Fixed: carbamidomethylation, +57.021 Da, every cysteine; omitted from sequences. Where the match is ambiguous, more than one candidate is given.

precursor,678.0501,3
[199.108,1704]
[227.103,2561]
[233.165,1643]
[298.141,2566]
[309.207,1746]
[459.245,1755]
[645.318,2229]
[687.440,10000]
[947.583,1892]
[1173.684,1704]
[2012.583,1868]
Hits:
1) IFSPAELTPEFLSALLGVK: low
Measured neutral mass: 2031.128 Da
Interpreted peaks:
687.440  y7+
298.141  internal PAE
227.103  internal PE
645.318  b6+
947.583  y9+
199.108  internal TP
1173.684  y11+
233.165  a2+

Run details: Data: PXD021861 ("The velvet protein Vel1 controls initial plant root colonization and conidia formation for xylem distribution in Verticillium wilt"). The sample analysed here came from Verticillium dahliae JR2. Enzyme: trypsin. Instrument = Q Exactive HF. These are deconvoluted peaks, so an ion of higher charge, the precursor included, can appear at its 1+ m/z.